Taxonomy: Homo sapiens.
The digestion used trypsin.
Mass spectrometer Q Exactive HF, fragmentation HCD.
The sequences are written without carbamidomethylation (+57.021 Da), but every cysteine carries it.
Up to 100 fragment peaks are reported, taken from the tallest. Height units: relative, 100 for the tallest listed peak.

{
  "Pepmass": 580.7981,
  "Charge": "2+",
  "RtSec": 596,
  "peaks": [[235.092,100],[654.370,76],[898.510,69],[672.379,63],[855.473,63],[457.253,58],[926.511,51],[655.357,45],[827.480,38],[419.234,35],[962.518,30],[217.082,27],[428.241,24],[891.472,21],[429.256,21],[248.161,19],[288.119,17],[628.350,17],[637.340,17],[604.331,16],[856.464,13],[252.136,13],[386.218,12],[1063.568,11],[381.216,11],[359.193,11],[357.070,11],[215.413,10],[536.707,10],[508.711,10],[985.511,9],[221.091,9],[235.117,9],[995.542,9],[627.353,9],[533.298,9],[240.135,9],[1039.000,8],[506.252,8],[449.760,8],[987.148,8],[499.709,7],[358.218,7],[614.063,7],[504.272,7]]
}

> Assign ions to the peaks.
ion	m/z
y2	235.092
a8	898.510
b7	855.473
b4	457.253
b8	926.511
b6	655.357
a7	827.480
b7-H2O++	419.234
y2-H2O	217.082
b7++	428.241
a4	429.256
y3-H2O	288.119
b6-H2O	637.340
b3	386.218
int K(+72.02)AS	359.193
b9-H2O	995.542
y4	506.252
a3	358.218

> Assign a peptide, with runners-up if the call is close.
1. RTQAPTK(+72.02)ASE [0.90]

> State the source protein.
Large ribosomal subunit protein eL29 (RPL29, P47914), residues 150 to 159.

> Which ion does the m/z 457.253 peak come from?
m/z 457.253 = b4; the first 4 residues (RTQA), charge 1+.

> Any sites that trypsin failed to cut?
1, namely after R1.

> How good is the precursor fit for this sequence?
By calculation the m/z is 580.7989, which means an error of -1.4 ppm.